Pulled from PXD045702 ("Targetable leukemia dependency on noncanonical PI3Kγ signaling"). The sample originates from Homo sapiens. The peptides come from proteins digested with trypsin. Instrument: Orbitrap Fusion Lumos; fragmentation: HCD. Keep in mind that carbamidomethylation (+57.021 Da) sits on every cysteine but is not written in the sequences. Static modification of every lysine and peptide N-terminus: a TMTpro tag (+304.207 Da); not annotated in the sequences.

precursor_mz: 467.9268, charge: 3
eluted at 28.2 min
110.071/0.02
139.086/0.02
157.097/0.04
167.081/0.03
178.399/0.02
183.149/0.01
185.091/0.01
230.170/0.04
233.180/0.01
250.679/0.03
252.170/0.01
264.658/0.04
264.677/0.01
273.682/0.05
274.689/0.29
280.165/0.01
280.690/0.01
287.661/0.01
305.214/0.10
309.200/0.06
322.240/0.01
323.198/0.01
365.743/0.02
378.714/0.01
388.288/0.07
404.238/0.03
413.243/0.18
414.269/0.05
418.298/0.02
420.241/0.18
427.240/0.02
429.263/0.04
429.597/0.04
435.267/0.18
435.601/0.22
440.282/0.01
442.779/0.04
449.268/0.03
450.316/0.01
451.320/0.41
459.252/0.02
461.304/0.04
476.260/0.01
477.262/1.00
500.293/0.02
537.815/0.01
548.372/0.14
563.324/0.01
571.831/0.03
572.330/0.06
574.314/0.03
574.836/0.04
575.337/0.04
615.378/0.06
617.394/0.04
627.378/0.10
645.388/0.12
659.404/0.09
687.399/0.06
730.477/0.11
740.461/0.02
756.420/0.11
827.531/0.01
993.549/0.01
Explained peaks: 451.32 [y1+], 548.37 [y2+], 274.69 [y2++], 420.24 [b1+], 477.26 [b2+], 574.31 [b3+], 687.40 [b4+], 617.39 [y3-H3PO4+], 309.20 [y3-H3PO4++], 730.48 [y4-H3PO4+], 365.74 [y4-H3PO4++], 827.53 [y5-H3PO4+], 414.27 [y5-H3PO4++], 442.78 [y6-H3PO4++], 459.25 [b2-H2O+], 756.42 [b5-H3PO4+], 449.27 [a2+], 659.40 [a4+], 435.27 [p-H3PO4+++], 305.21 [tag ion], 435.60 [p-H3PO4+++ isotope]
Proposed sequence: DGPIS(ph)PK
Est. probability: 0.99
Formula: C47[13C]14H103N10[15N]4O20P
Monoisotopic mass: 1400.7562 Da
Matched intensity: 69%
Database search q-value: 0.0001
Protein match: PH-interacting protein (PHIP, Q8WWQ0)
Residues: 907-913
Neutral mass: 1400.759 Da
Stretches of unproven order: none